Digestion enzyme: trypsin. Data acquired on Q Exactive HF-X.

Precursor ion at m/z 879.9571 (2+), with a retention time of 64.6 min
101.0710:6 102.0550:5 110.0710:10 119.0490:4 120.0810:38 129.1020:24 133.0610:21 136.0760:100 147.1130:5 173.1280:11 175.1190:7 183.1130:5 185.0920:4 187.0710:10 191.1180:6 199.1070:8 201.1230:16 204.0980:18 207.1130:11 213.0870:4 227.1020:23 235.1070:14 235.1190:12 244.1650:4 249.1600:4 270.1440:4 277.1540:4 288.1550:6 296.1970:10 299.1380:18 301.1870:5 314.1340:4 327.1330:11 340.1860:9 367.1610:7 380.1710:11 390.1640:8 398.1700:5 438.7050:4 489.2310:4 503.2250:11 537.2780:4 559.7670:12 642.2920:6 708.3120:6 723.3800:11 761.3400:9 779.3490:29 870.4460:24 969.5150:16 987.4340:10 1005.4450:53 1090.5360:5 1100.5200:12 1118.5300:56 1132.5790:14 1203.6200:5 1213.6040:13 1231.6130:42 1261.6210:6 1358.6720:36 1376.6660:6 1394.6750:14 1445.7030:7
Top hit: ISLSPEYVFSVNTFR
How sure: 0.99
Runners-up: -
Modifications: none
Mass error: +0.5 ppm
Bonds covered: 10 of 14
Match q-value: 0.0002
Observed mass: 1757.900 Da
Identified fragments: Imm-E at 102.0550; Imm-F at 120.0810; Imm-Y at 136.0760; a(2) at 173.1280; y(1) at 175.1190; b(2)-18 at 183.1130; b(2) at 201.1230; int(SLS-18) at 270.1440; int(SLS) at 288.1550; b(3)-18 at 296.1970; int(SPE) at 314.1340; int(PEY) at 390.1640; int(PEYV) at 489.2310; y(4) at 537.2780; y(6) at 723.3800; y(7) at 870.4460; y(8) at 969.5150; y(9) at 1132.5790; y(10) at 1261.6210; y(11) at 1358.6720; y(12) at 1445.7030